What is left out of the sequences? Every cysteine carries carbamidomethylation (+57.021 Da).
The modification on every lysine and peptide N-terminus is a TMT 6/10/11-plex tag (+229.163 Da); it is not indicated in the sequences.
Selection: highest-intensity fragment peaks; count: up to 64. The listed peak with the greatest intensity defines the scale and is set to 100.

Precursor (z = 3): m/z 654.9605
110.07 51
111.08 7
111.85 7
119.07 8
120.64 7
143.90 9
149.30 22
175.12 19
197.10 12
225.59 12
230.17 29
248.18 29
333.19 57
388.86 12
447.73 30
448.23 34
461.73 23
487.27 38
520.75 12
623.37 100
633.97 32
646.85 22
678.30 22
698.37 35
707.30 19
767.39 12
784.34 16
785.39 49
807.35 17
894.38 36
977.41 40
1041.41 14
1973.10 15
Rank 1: QEPGGSHM(ox)SETEDTGR
Probability: 99%
PTMs: oxidation on M8
Elemental formula: C74[13C]4H124N23[15N]O33S
Mass error: +0.4 ppm
Explained intensity: 53%
Bond coverage: 9 of 15
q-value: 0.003
Source protein: G patch domain-containing protein 8 (Gpatch8, A2A6A1)
Identified fragments: 110.07 = H immonium | 111.08 = H immonium M+1 | 175.12 = y1 | 230.17 = whole tag | 333.19 = y3 | 461.73 = b7^2 | 487.27 = b2 | 678.30 = y6 | 698.37 = b5 | 767.39 = b6-H2O | 785.39 = b6 | 807.35 = y7 | 894.38 = y8 | 977.41 = y9-CH4SO | 1041.41 = y9

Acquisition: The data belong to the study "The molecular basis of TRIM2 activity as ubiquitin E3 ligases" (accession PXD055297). Organisms in this study: Homo sapiens and Mus musculus. Protease for the digest: trypsin. The spectra were recorded with HCD fragmentation.